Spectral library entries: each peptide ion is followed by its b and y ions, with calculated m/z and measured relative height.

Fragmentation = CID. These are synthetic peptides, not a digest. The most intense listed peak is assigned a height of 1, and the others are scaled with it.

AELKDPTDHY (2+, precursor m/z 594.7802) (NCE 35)
182.081   0.05 [y1]; 201.087   0.10 [b2]; 279.150   0.01 [b5²⁺]; 314.171   0.08 [b3]; 319.140   0.14 [y2]; 378.200   0.01 [b7²⁺]; 434.167   0.04 [y3]; 435.714   0.01 [b8²⁺]
438.198   0.09 [y7²⁺]; 442.266   0.09 [b4]; 494.740   1.00 [y8²⁺]; 504.243   0.55 [b9²⁺]; 535.215   0.04 [y4]; 557.293   0.65 [b5]; 559.262   0.05 [y9²⁺]; 632.267   0.87 [y5]
654.346   0.08 [b6]; 747.294   0.50 [y6]; 755.393   0.03 [b7]; 870.420   0.24 [b8]; 875.389   0.19 [y7]; 988.473   0.15 [y8]; 1007.479   0.05 [b9]; 1117.516   0.01 [y9]

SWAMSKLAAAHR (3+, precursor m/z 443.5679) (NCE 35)
175.119   0.01 [y1]; 192.111   0.01 [y3²⁺]; 227.630   0.01 [y4²⁺]; 263.148   0.01 [y5²⁺]; 274.119   0.15 [b2]; 312.178   0.01 [y2]; 319.690   0.01 [y6²⁺]; 345.156   0.02 [b3]
346.165   0.01 [b6²⁺]; 383.215   0.03 [y3]; 402.707   0.01 [b7²⁺]; 427.254   0.05 [y8²⁺]; 438.226   0.01 [b8²⁺]; 454.252   0.05 [y4]; 473.744   0.01 [b9²⁺]; 476.196   0.01 [b4]
492.774   0.13 [y9²⁺]; 509.263   0.01 [b10²⁺]; 525.289   0.02 [y5]; 528.293   1.00 [y10²⁺]; 563.228   0.01 [b5]; 577.792   0.01 [b11²⁺]; 621.332   0.01 [y11²⁺]; 638.373   0.01 [y6]
691.323   0.01 [b6]; 766.468   0.01 [y7]; 804.407   0.01 [b7]; 853.500   0.01 [y8]; 875.444   0.01 [b8]; 946.482   0.01 [b9]; 1017.519   0.01 [b10]

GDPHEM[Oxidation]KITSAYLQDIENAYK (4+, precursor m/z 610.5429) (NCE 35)
173.056   0.01 [b2]; 191.110   0.01 [y3²⁺]; 204.087   0.01 [b4²⁺]; 248.132   0.01 [y4²⁺]; 270.108   0.02 [b3]; 271.118   0.01 [b7³⁺]; 310.176   0.07 [y2]; 342.126   0.02 [b6²⁺]
342.496   0.02 [b9³⁺]; 369.195   0.09 [y6²⁺]; 371.506   0.05 [b10³⁺]; 381.213   0.04 [y3]; 395.185   0.01 [b11³⁺]; 406.174   0.01 [b7²⁺]; 407.167   0.02 [b4]; 426.709   0.09 [y7²⁺]
449.540   0.05 [b12³⁺]; 462.716   0.02 [b8²⁺]; 487.234   0.34 [b13³⁺]; 490.738   0.21 [y8²⁺]; 495.256   0.11 [y4]; 513.240   0.04 [b9²⁺]; 529.921   0.32 [b14³⁺]; 536.210   0.03 [b5]
547.280   0.15 [y9²⁺]; 556.756   0.06 [b10²⁺]; 568.263   0.48 [b15³⁺]; 586.309   0.03 [y15³⁺]; 592.274   0.30 [b11²⁺]; 624.299   0.52 [y5]; 635.320   0.03 [y16³⁺]; 664.330   0.05 [y11²⁺]
673.806   1.00 [b12²⁺]; 678.335   0.03 [y17³⁺]; 683.245   0.02 [b6]; 686.986   0.04 [b18³⁺]; 710.665   0.24 [b19³⁺]; 724.021   0.01 [y18³⁺]; 730.348   0.68 [b13²⁺]; 737.383   0.22 [y6]
756.372   0.06 [y19³⁺]; 758.370   0.06 [y13²⁺]; 794.377   0.35 [b14²⁺]; 794.714   0.35 [y20³⁺]; 811.340   0.02 [b7]; 851.891   0.38 [b15²⁺]; 852.410   0.94 [y7]; 908.433   0.05 [b16²⁺]
924.424   0.01 [b8]; 952.477   0.01 [y16²⁺]; 972.954   0.02 [b17²⁺]; 980.468   0.10 [y8]; 1016.998   0.01 [y17²⁺]; 1025.472   0.01 [b9]; 1029.975   0.01 [b18²⁺]; 1065.494   0.04 [b19²⁺]
1085.528   0.01 [y18²⁺]; 1093.552   0.01 [y9]; 1112.504   0.01 [b10]; 1134.054   0.01 [y19²⁺]; 1414.685   0.01 [y12]; 1459.689   0.01 [b13]

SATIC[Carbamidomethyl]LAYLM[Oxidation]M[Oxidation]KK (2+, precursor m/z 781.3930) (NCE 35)
260.124   0.06 [b3]; 275.208   0.02 [y2]; 373.208   0.04 [b4]; 422.243   0.07 [y3]; 423.217   0.04 [y6²⁺]; 458.735   0.02 [y7²⁺]; 515.277   0.10 [y8²⁺]; 533.239   0.04 [b5]
569.279   0.21 [y4]; 595.293   0.25 [y9²⁺]; 646.323   0.05 [b6]; 651.835   0.23 [y10²⁺]; 682.363   0.33 [y5]; 702.358   0.41 [y11²⁺]; 708.340   0.06 [b12²⁺]; 717.360   1.00 [b7]
737.877   0.04 [y12²⁺]; 845.426   0.54 [y6]; 880.423   0.04 [b8]; 916.463   0.55 [y7]; 993.507   0.03 [b9]; 1029.547   0.31 [y8]; 1140.543   0.03 [b10]; 1189.578   0.51 [y9]
1287.578   0.03 [b11]; 1302.662   0.05 [y10]; 1403.709   0.02 [y11]; 1415.673   0.05 [b12]; 1474.747   0.01 [y12]

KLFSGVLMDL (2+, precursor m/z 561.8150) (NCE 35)
242.186   0.05 [b2]; 247.129   0.68 [y2]; 267.158   0.01 [b5²⁺]; 373.234   0.03 [b7²⁺]; 378.169   0.31 [y3]; 389.255   0.21 [b3]; 438.754   0.09 [b8²⁺]; 476.287   0.09 [b4]
491.253   0.52 [y4]; 496.268   0.69 [b9²⁺]; 533.308   0.21 [b5]; 590.322   0.03 [y5]; 632.377   0.75 [b6]; 647.343   0.05 [y6]; 734.375   0.19 [y7]; 745.461   0.59 [b7]
876.501   1.00 [b8]; 881.444   0.08 [y8]; 991.528   0.43 [b9]; 994.528   0.01 [y9]

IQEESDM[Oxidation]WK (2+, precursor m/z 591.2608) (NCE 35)
242.150   0.34 [b2]; 298.131   0.01 [y4²⁺]; 333.192   0.04 [y2]; 371.193   0.10 [b3]; 406.168   0.01 [y6²⁺]; 470.689   0.01 [y7²⁺]; 480.228   0.07 [y3]; 500.235   0.06 [b4]
534.719   0.21 [y8²⁺]; 595.254   0.04 [y4]; 682.286   0.20 [y5]; 702.294   0.03 [b6]; 811.329   0.28 [y6]; 849.329   0.03 [b7]; 940.372   1.00 [y7]; 1035.409   0.03 [b8]
1068.430   0.03 [y8]

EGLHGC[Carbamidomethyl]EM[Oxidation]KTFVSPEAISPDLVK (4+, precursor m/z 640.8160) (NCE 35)
187.071   0.01 [b2]; 219.111   0.01 [b4²⁺]; 246.181   0.01 [y2]; 286.176   0.03 [y5²⁺]; 300.155   0.01 [b3]; 327.637   0.01 [b6²⁺]; 329.692   0.05 [y6²⁺]; 353.485   0.01 [b9³⁺]
359.265   0.01 [y3]; 386.234   0.10 [y7²⁺]; 387.167   0.01 [b10³⁺]; 392.158   0.01 [b7²⁺]; 421.753   0.05 [y8²⁺]; 436.190   0.01 [b11³⁺]; 437.214   0.02 [b4]; 465.676   0.02 [b8²⁺]
469.213   0.01 [b12³⁺]; 474.292   0.01 [y4]; 486.274   0.01 [y9²⁺]; 494.236   0.02 [b5]; 498.223   0.04 [b13³⁺]; 529.723   0.02 [b9²⁺]; 530.574   0.06 [b14³⁺]; 534.800   0.20 [y10²⁺]
544.307   0.02 [y15³⁺]; 571.345   0.40 [y5]; 573.589   0.29 [b15³⁺]; 578.316   0.03 [y11²⁺]; 580.247   0.03 [b10²⁺]; 593.318   0.02 [y16³⁺]; 597.268   0.67 [b16³⁺]; 634.962   0.03 [b17³⁺]
653.781   0.01 [b11²⁺]; 658.377   0.89 [y6]; 689.676   0.01 [y18³⁺]; 701.385   0.01 [y13²⁺]; 703.316   0.07 [b12²⁺]; 746.832   0.45 [b13²⁺]; 754.370   0.02 [y20³⁺]; 771.461   0.28 [y7]
772.361   0.20 [b21³⁺]; 783.309   0.01 [b7]; 792.064   0.01 [y21³⁺]; 805.384   0.07 [b22³⁺]; 811.071   0.02 [y22³⁺]; 815.956   0.01 [y15²⁺]; 842.498   0.15 [y8]; 859.879   0.46 [b15²⁺]
889.474   0.01 [y16²⁺]; 895.398   1.00 [b16²⁺]; 930.344   0.01 [b8]; 951.940   0.12 [b17²⁺]; 953.995   0.01 [y17²⁺]; 971.541   0.02 [y9]; 995.456   0.01 [b18²⁺]; 1058.439   0.01 [b9]
1062.521   0.01 [y19²⁺]; 1068.594   0.01 [y10]; 1155.626   0.01 [y11]; 1159.487   0.01 [b10]; 1207.572   0.01 [b22²⁺]; 1405.624   0.01 [b12]

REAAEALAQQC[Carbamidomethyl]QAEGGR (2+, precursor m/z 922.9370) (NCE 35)
286.151   0.08 [b2]; 289.162   0.31 [y3]; 357.188   0.06 [b3]; 406.717   0.01 [b8²⁺]; 418.204   0.05 [y4]; 428.225   0.08 [b4]; 453.198   0.01 [y8²⁺]; 470.746   0.02 [b9²⁺]
489.242   0.10 [y5]; 517.228   0.01 [y9²⁺]; 552.746   0.01 [y10²⁺]; 557.268   0.51 [b5]; 614.791   0.01 [b11²⁺]; 617.300   0.08 [y6]; 628.305   0.17 [b6]; 678.820   0.01 [b12²⁺]
709.328   0.01 [y13²⁺]; 714.338   0.08 [b13²⁺]; 741.389   0.47 [b7]; 777.331   0.15 [y7]; 778.860   0.04 [b14²⁺]; 807.370   0.01 [b15²⁺]; 812.426   0.46 [b8]; 835.881   0.01 [b16²⁺]
905.389   0.64 [y8]; 940.485   0.33 [b9]; 1033.448   0.16 [y9]; 1068.543   0.32 [b10]; 1104.485   0.37 [y10]; 1217.569   0.22 [y11]; 1228.574   0.12 [b11]; 1288.606   1.00 [y12]
1356.632   0.19 [b12]; 1417.649   0.12 [y13]; 1427.670   0.16 [b13]; 1488.686   0.10 [y14]; 1556.712   0.63 [b14]; 1559.723   0.28 [y15]; 1613.734   0.04 [b15]; 1670.755   0.20 [b16]
1688.766   0.28 [y16]

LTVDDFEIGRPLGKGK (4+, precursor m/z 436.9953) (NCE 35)
130.422   0.01 [y4³⁺]; 147.113   0.01 [y1]; 168.116   0.01 [y5³⁺]; 195.129   0.01 [y4²⁺]; 200.467   0.01 [y6³⁺]; 204.134   0.01 [y2]; 215.139   0.11 [b2]; 252.501   0.01 [y7³⁺]
271.508   0.01 [y8³⁺]; 300.197   0.01 [y6²⁺]; 309.203   0.14 [y9³⁺]; 314.207   0.01 [b3]; 332.229   0.04 [y3]; 352.217   0.04 [y10³⁺]; 378.248   0.01 [y7²⁺]; 389.251   0.01 [y4]
406.759   0.40 [y8²⁺]; 429.234   0.08 [b4]; 463.301   0.85 [y9²⁺]; 477.925   0.08 [y13³⁺]; 502.335   0.01 [y5]; 510.947   1.00 [y14³⁺]; 514.616   0.01 [b14³⁺]; 527.822   0.44 [y10²⁺]
533.623   0.02 [b15³⁺]; 544.261   0.28 [b5]; 544.630   0.28 [y15³⁺]; 573.793   0.01 [b10²⁺]; 599.388   0.02 [y6]; 601.356   0.03 [y11²⁺]; 622.320   0.01 [b11²⁺]; 658.870   0.10 [y12²⁺]
691.330   0.09 [b6]; 716.383   0.09 [y13²⁺]; 755.489   0.01 [y7]; 765.917   0.01 [y14²⁺]; 816.441   0.01 [y15²⁺]; 820.372   0.10 [b7]; 933.456   0.01 [b8]

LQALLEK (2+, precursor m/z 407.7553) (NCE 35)
147.113   0.01 [y1]; 242.150   0.31 [b2]; 276.155   0.02 [y2]; 313.187   0.05 [b3]; 351.213   0.02 [y6²⁺]; 389.239   0.03 [y3]; 426.271   0.01 [b4]; 502.324   0.07 [y4]
539.355   0.01 [b5]; 573.361   1.00 [y5]; 668.398   0.02 [b6]; 701.419   0.10 [y6]